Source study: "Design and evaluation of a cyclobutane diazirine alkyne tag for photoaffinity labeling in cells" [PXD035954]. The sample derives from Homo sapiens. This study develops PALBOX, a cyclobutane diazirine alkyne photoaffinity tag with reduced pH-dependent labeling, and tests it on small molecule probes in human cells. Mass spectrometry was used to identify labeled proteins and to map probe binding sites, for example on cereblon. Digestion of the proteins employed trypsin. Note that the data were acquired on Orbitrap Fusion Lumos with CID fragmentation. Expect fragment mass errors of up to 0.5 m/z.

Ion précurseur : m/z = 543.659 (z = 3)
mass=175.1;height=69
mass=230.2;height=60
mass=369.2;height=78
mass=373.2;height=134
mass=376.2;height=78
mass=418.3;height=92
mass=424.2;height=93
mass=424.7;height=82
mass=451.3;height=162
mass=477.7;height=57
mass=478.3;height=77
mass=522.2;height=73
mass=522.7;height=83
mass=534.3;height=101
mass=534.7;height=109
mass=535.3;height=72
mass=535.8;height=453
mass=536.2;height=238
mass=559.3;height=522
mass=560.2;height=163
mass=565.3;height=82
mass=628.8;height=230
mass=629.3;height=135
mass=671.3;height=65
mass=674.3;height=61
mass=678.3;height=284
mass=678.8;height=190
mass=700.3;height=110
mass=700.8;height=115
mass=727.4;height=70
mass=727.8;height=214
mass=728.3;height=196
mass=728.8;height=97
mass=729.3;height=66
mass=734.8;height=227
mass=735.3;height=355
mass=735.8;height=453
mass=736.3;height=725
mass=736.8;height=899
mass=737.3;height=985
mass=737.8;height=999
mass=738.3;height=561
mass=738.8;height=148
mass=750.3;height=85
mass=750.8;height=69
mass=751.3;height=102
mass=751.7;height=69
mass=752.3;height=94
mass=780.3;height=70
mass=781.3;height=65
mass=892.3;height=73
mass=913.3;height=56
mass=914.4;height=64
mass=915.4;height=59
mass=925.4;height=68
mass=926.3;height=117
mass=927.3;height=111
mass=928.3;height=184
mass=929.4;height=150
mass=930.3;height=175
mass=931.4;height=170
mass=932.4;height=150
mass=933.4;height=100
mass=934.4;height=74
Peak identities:
175.1  y1+
559.3  y5+
674.3  y6+
892.3  y8+
737.3  b1+
369.2  b1++
478.3  b3++
535.8  b4++
628.8  b6++
678.3  b7++
727.8  b8++
373.2  y3+ or y7++
560.2  y5+ M+1
Peptide call: (tmtpro)-K(tmtpro)FADGEVVR
Estimated confidence: 0.99
Modifications: a TMTpro tag on the N-terminus and a TMTpro tag on K1
Elemental formula: C61[13C]14H123N15[15N]4O20
Calculated monoisotopic mass: 1627.9543 Da
Explained intensity: 27%
Backbone bonds with an ion: 6 of 8
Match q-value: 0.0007
Protein: Delta(14)-sterol reductase LBR (LBR, Q14739)
Location: 5-13
Species: Homo sapiens
Observed mass: 1627.955 Da